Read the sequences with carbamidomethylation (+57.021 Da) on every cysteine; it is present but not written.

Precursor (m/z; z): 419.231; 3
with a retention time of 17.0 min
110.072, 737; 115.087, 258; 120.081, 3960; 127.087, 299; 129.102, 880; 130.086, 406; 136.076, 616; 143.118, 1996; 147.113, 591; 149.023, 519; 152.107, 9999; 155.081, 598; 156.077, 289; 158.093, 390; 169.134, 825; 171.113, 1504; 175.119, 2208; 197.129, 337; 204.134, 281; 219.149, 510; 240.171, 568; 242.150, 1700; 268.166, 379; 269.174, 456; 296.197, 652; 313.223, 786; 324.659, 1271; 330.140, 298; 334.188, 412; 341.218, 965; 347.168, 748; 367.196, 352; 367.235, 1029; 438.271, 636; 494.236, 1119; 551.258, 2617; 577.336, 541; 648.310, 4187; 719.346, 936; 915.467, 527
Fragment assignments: y1 (175.119); y3 (347.168); y4 (494.236); y5 (551.258); y6 (648.310); y6²⁺ (324.659); y7 (719.346); y8 (915.467); b2 (171.113); b3 (242.150); b4 (341.218); b5²⁺ (269.174); y1-NH3 (158.093); y3-NH3 (330.140); a2 (143.118); a4 (313.223); int(PG-CO) (127.087); int(PG) (155.081); int(K[Crotonyl]A-CO) (240.171); int(K[Crotonyl]A) (268.166); int(VK[Crotonyl]) (296.197); int(AVK[Crotonyl]) (367.235); int(AAVK[Crotonyl]) (438.271); immonium F (120.081)
Ranked matches:
1. VAAVK[Crotonyl]APGFGDR (99%)
PTMs: crotonylation on K5; Elemental formula: C57H90N16O16; Cleavages seen: 9 of 11; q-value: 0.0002; Source protein: Chaperonin GroEL (groEL, P0A6F7); Residues: 273-284; Neutral mass: 1254.671 Da

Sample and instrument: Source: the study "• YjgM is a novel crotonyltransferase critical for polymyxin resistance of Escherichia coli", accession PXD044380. The sample originates from Escherichia coli. The study asks whether lysine crotonylation occurs in Escherichia coli and how the crotonyltransferase YjgM affects polymyxin resistance through crotonylation of PmrA. Crotonylated peptides were enriched from whole-cell protein digests and analysed by LC-MS/MS. Only one wild-type run is deposited here. For digestion, trypsin was used. The instrument in this experiment was Q Exactive; ions were fragmented by HCD.